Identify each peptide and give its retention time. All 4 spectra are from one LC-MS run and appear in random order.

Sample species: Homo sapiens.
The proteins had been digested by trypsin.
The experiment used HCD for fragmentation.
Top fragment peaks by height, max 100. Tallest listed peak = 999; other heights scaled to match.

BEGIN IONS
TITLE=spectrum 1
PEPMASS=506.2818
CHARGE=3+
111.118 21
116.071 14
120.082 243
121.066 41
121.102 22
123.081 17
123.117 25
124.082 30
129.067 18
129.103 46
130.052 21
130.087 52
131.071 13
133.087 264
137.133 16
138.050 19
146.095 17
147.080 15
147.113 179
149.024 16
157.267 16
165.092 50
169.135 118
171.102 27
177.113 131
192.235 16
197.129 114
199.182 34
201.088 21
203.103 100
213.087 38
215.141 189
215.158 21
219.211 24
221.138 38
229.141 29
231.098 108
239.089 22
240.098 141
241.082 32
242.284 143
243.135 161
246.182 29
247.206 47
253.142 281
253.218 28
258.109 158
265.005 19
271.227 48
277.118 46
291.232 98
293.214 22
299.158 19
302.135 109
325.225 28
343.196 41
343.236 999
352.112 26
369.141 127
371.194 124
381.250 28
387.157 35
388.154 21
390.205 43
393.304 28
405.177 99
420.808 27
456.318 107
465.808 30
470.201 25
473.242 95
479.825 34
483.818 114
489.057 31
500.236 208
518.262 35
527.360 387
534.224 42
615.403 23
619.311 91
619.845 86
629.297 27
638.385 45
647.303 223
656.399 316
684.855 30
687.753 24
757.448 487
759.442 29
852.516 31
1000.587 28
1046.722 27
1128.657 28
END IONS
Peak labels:
  147.113 y(1) +K
  246.182 y(2) +V
  343.236 y(3) +P
  456.318 y(4) +L
  527.360 y(5) +A
  656.399 y(6) +E
  757.448 y(7) +T
  243.135 b(2) +IE
  371.194 b(3) +Q
  500.236 b(4) +E
  647.303 b(5) +F
  129.103 y(1)-H2O
  130.087 y(1)-NH3
  325.225 y(3)-H2O
  638.385 y(6)-H2O
  852.516 y(8)-H2O
  629.297 b(5)-H2O
  215.141 a(2)
  343.196 a(3)
  619.311 a(5)
  169.135 PV-CO internal
  197.129 PV internal
  201.088 EA internal
  203.103 TE-CO internal
  213.087 TE-H2O internal
  231.098 TE internal
  240.098 EQ-H2O internal
  258.109 EQ internal
  277.118 EF internal
  302.135 TEA internal
  381.250 ALPV internal
  390.205 EFL internal
  405.177 QEF internal
  518.262 QEFL internal
  534.224 EQEF internal
  120.082 imm(F)
Top candidate: IEQEFLTEALPVK - 99%
tR = 64.4 min

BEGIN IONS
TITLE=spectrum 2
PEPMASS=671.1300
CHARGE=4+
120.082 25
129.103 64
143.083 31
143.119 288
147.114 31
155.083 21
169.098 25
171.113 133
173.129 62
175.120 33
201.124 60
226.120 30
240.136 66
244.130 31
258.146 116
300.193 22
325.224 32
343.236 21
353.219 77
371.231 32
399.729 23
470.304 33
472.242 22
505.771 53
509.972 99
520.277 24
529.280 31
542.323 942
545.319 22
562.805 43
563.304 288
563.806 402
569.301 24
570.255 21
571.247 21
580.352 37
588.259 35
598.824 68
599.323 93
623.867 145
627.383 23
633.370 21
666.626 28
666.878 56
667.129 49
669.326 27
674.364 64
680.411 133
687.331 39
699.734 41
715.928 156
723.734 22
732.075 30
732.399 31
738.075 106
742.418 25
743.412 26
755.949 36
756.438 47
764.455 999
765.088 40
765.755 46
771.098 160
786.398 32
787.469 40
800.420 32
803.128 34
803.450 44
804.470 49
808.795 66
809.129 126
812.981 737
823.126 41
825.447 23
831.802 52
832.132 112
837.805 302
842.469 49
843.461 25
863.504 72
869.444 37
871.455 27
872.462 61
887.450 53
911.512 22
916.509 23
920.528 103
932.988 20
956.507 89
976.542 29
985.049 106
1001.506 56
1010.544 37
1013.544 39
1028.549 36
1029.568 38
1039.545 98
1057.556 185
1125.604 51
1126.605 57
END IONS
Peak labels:
  175.120 y(1) +R
  633.370 y(6)
  580.352 y(11)++
  623.867 y(12)++ +S
  680.411 y(13)++ +L
  715.928 y(14)++ +A
  764.455 y(15)++ +P
  509.972 y(15)+++
  812.981 y(16)++ +P
  542.323 y(16)+++
  863.504 y(17)++ +T
  920.528 y(18)++ +N
  985.049 y(19)++ +E
  699.734 y(20)+++ +K
  738.075 y(21)+++ +D
  771.098 y(22)+++ +V
  808.795 y(23)+++ +L
  837.805 y(24)+++ +S
  171.113 b(2) +GL
  258.146 b(3) +S
  371.231 b(4) +L
  470.304 b(5) +V
  842.469 b(8) +DKE
  956.507 b(9) +N
  1057.556 b(10) +T
  529.280 b(10)++
  755.949 y(15)-NH3++
  804.470 y(16)-NH3++
  976.542 y(19)-NH3++
  240.136 b(3)-H2O
  353.219 b(4)-H2O
  1039.545 b(10)-H2O
  520.277 b(10)-H2O++
  569.301 b(11)-NH3++
  143.119 a(2)
  343.236 a(4)
  1029.568 a(10)
  666.626 prec-H2O++++
  666.878 prec-NH3++++
  169.098 PA internal
  173.129 LS-CO internal
  201.124 LS internal
  244.130 DK internal
  300.193 SLV internal
  472.242 VDKE internal
  667.129 prec-NH3++++ isotope
  809.129 y(23)+++ isotope
Top candidate: GLSLVDKENTPPALSGTRVLASKTAR - 99%
tR = 38.4 min

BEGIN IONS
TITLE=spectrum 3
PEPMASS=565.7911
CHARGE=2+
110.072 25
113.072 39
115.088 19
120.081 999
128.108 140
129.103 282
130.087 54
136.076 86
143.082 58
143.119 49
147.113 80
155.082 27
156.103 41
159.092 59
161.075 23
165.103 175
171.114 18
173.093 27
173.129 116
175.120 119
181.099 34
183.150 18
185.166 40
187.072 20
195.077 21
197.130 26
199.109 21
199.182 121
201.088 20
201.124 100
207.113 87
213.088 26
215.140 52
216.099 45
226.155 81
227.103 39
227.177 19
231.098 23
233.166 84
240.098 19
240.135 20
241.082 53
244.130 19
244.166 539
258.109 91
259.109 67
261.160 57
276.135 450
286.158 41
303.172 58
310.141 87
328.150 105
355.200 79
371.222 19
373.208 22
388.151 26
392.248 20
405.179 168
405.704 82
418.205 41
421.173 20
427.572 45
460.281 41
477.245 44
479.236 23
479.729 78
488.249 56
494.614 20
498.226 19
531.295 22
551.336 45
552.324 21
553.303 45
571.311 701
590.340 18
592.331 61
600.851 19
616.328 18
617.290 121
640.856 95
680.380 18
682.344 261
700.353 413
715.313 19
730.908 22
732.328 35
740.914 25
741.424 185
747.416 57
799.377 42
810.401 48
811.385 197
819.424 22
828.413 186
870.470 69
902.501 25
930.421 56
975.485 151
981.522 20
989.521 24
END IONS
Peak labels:
  147.113 y(1) +K
  244.166 y(2) +P
  373.208 y(3) +E
  571.311 y(5) +PT
  286.158 y(5)++
  700.353 y(6) +E
  828.413 y(7) +Q
  975.485 y(8) +F
  488.249 y(8)++
  156.103 b(1) +(ac)-I
  303.172 b(2) +F
  129.103 y(1)-H2O
  130.087 y(1)-NH3
  226.155 y(2)-H2O
  355.200 y(3)-H2O
  553.303 y(5)-H2O
  682.344 y(6)-H2O
  810.401 y(7)-H2O
  811.385 y(7)-NH3
  405.704 y(7)-H2O++
  479.236 y(8)-H2O++
  479.729 y(8)-NH3++
  128.108 a(1)
  171.114 PT-CO internal
  181.099 PT-H2O internal
  199.109 PT internal
  213.088 TE-H2O internal
  227.103 EP internal
  231.098 TE internal
  240.098 QE-H2O internal
  258.109 QE internal
  276.135 FQ internal
  310.141 EPT-H2O internal
  328.150 EPT internal
  405.179 FQE internal
  120.081 imm(F)
Top candidate: (ac)-IFQEPTEPK - 99%
tR = 42.3 min

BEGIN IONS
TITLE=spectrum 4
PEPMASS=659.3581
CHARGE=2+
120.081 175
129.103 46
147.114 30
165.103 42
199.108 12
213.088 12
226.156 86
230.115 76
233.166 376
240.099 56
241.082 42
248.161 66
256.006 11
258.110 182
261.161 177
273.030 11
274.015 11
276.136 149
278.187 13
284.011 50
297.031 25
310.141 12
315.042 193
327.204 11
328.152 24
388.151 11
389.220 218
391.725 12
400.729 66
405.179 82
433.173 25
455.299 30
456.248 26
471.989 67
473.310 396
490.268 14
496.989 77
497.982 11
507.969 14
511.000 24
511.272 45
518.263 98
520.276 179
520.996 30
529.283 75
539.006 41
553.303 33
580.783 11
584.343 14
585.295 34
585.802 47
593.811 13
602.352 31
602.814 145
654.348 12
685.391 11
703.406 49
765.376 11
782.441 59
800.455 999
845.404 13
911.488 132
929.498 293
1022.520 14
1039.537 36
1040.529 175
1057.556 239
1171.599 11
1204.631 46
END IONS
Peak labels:
  147.114 y(1) +K
  248.161 y(2) +T
  473.310 y(4) +PK
  602.352 y(5) +E
  703.406 y(6) +T
  800.455 y(7) +P
  400.729 y(7)++
  929.498 y(8) +E
  1057.556 y(9) +Q
  529.283 y(9)++
  1204.631 y(10) +F
  602.814 y(10)++
  261.161 b(2) +IF
  389.220 b(3) +Q
  518.263 b(4) +E
  845.404 b(7) +PTE
  1171.599 b(10) +PKT
  129.103 y(1)-H2O
  455.299 y(4)-H2O
  584.343 y(5)-H2O
  685.391 y(6)-H2O
  782.441 y(7)-H2O
  391.725 y(7)-H2O++
  911.488 y(8)-H2O
  456.248 y(8)-H2O++
  1039.537 y(9)-H2O
  1040.529 y(9)-NH3
  520.276 y(9)-H2O++
  593.811 y(10)-H2O++
  233.166 a(2)
  490.268 a(4)
  199.108 PT internal
  226.156 PK internal
  230.115 QE-CO internal
  240.099 QE-H2O internal
  258.110 QE internal
  276.136 FQ internal
  310.141 EPT-H2O internal
  327.204 PKT internal
  328.152 EPT internal
  405.179 FQE internal
  553.303 PTEPK internal
  654.348 PTEPKT internal
  120.081 imm(F)
Top candidate: IFQEPTEPKTK - 99%
tR = 27.6 min